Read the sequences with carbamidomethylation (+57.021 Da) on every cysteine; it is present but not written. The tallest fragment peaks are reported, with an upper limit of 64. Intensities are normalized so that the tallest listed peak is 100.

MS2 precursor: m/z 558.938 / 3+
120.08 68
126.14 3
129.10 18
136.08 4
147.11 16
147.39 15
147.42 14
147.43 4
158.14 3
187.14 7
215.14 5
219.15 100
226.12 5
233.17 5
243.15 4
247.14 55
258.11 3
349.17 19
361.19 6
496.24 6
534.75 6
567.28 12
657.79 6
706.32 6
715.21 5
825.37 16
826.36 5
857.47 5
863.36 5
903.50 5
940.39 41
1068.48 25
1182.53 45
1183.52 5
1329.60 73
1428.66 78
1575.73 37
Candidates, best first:
1) VFVFNKDEEAFSDK (confident)
PTMs: none
Elemental formula: C77H111N17O25
Bond coverage: 11 of 13
Protein's organism: Trichoplusia ni
Peak identities:
120.08 68 imm F
126.14 3 ?
129.10 18 y1-H2O
136.08 4 ?
147.11 16 y1
147.39 15 ?
147.42 14 ?
147.43 4 ?
158.14 3 ?
187.14 7 ?
215.14 5 ?
219.15 100 a2
226.12 5 ?
233.17 5 ?
243.15 4 NK internal
247.14 55 b2
258.11 3 ?
349.17 19 y3
361.19 6 VFN internal
496.24 6 y4
534.75 6 y9(2+)
567.28 12 y5
657.79 6 ?
706.32 6 y12-NH3(2+)
715.21 5 ?
825.37 16 y7
826.36 5 ?
857.47 5 ?
863.36 5 ?
903.50 5 ?
940.39 41 y8
1068.48 25 y9
1182.53 45 y10
1183.52 5 ?
1329.60 73 y11
1428.66 78 y12
1575.73 37 y13

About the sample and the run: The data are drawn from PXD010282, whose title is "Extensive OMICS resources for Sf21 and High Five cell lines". Species in the dataset: Spodoptera frugiperda and Trichoplusia ni. Sample conditions: strain: High Five; material: cells; extract: tryptic peptides, high pH reversed-phase prefractionated; method: MaxQuant Andromeda peak list, HCD FTMS. Protein digestion was performed with trypsin. These are deconvoluted peaks, so an ion of higher charge, the precursor included, can appear at its 1+ m/z.